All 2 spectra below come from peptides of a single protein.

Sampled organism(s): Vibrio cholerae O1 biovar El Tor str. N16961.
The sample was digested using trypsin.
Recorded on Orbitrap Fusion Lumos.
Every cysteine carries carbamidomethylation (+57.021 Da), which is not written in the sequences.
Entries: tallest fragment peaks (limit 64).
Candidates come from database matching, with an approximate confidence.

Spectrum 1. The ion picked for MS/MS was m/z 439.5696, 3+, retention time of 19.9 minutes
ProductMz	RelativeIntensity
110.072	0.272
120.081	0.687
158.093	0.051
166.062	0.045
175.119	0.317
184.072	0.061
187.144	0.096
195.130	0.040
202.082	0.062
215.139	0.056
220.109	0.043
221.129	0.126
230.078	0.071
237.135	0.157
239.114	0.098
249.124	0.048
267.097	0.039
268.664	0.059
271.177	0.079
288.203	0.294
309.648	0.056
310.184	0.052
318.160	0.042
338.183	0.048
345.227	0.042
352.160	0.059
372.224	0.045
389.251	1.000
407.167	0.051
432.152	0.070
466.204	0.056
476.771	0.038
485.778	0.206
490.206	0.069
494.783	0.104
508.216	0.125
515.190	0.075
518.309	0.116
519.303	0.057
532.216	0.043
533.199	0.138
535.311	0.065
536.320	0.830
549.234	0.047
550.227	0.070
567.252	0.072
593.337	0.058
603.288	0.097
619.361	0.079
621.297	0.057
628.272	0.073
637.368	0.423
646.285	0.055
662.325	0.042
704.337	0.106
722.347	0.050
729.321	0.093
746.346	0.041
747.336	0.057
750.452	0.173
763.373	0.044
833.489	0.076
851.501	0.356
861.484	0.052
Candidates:
1. NDVHTLTFTLR (very high, 99%)
Annotation: 110.072 -> imm H, 120.081 -> imm F, 158.093 -> y1-NH3, 175.119 -> y1, 187.144 -> int. TL-CO, 195.130 -> y3(2+), 202.082 -> a2, 215.139 -> int. TL, 221.129 -> int. TF-CO, 230.078 -> b2, 237.135 -> int. VH, 239.114 -> int. HT, 249.124 -> int. TF, 268.664 -> y4(2+), 271.177 -> y2-NH3, 288.203 -> y2, 310.184 -> y5-H2O(2+), 338.183 -> int. VHT, 352.160 -> int. DVH, 372.224 -> y3-NH3, 389.251 -> y3, 466.204 -> b4, 485.778 -> y8-H2O(2+), 494.783 -> y8(2+), 518.309 -> y4-H2O, 535.311 -> y9-H2O(2+), 536.320 -> y4, 550.227 -> b5-NH3, 567.252 -> b5, 619.361 -> y5-H2O, 637.368 -> y5, 662.325 -> b6-H2O, 750.452 -> y6, 763.373 -> b7-H2O, 833.489 -> y7-H2O, 851.501 -> y7

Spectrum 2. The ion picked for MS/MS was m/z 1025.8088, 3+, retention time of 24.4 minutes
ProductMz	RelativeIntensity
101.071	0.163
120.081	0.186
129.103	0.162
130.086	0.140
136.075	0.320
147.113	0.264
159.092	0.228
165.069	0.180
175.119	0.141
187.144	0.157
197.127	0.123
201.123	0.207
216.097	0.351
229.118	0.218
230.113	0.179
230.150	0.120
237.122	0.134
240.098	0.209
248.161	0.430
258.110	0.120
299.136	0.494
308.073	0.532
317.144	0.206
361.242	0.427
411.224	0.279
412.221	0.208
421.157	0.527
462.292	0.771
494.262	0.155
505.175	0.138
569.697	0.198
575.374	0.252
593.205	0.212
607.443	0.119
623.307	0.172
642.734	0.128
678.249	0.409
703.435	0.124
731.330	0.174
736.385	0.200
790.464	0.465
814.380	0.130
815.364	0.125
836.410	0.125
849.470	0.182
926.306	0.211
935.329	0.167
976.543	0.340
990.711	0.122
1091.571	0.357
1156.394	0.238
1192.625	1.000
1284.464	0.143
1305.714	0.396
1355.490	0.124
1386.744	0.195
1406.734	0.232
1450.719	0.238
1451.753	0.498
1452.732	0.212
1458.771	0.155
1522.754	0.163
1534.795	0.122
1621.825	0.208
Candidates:
1. M(ox)CIGDAM(ox)DTEQAVSQTLTDWSQITLTK (high, 90%)
Annotation: 101.071 -> imm Q, 129.103 -> y1-H2O, 130.086 -> y1-NH3, 147.113 -> y1, 159.092 -> imm W, 216.097 -> int. SQ, 230.113 -> int. QT, 230.150 -> y2-H2O, 240.098 -> int. EQ-H2O, 248.161 -> y2, 258.110 -> int. EQ, 299.136 -> int. SQT-H2O, 308.073 -> b2, 317.144 -> int. SQT, 361.242 -> y3, 421.157 -> b3, 462.292 -> y4, 575.374 -> y5, 593.205 -> b5, 703.435 -> y6, 790.464 -> y7, 926.306 -> b8, 976.543 -> y8, 1091.571 -> y9, 1156.394 -> b10, 1192.625 -> y10, 1284.464 -> b11, 1305.714 -> y11, 1355.490 -> b12, 1406.734 -> y12, 1534.795 -> y13, 1621.825 -> y14

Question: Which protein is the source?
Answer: Heat shock protein HslJ (VC_1663, Q9KRH9).

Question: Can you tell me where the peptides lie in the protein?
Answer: MCIGDAMDTEQAVSQTLTDWSQITLTK (100-126), NDVHTLTFTLR (133-143).

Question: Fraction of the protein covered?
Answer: The peptides cover 38 of the 147 residues, i.e. 26%.